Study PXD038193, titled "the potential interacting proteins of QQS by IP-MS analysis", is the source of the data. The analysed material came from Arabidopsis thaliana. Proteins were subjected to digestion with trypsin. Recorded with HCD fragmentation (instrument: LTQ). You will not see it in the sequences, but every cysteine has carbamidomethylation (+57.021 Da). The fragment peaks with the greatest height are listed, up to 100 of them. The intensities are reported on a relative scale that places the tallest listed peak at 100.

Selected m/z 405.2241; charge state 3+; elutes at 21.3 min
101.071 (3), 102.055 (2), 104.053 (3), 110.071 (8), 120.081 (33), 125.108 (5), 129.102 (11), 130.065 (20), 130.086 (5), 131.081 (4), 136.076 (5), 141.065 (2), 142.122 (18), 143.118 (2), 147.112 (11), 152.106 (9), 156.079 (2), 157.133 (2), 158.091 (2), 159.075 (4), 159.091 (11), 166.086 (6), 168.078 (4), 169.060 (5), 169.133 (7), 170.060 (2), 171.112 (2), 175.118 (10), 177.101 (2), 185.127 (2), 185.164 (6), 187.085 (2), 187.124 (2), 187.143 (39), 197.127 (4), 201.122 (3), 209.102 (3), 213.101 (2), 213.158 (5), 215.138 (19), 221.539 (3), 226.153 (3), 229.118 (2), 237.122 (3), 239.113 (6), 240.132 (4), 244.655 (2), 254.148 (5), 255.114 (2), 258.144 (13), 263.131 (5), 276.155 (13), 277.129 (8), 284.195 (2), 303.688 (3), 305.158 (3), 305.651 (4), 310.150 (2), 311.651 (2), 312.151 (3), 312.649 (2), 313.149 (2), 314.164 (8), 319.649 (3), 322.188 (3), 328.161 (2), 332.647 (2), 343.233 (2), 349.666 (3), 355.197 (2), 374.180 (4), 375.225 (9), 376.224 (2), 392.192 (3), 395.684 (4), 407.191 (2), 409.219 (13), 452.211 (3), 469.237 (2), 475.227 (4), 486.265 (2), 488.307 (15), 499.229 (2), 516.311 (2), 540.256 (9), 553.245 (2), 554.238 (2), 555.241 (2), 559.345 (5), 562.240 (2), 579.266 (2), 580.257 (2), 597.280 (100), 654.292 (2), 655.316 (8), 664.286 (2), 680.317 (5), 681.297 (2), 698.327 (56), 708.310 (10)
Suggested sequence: KPENWALVEK
ID confidence: near certain, 99%
Other contenders: none found
Mods: none | Backbone bonds with an ion: 8 of 9 | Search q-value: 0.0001
Labelled peaks: 147.112: y1, 276.155: y2, 375.225: y3, 488.307: y4, 244.655: y4^2, 559.345: y5, 226.153: b2, 355.197: b3, 469.237: b4, 655.316: b5, 328.161: b5^2, 129.102: y1-H2O, 130.086: y1-NH3, 258.144: y2-H2O, 452.211: b4-NH3, 319.649: b5-NH3^2, 102.055: imm E, 159.091: imm W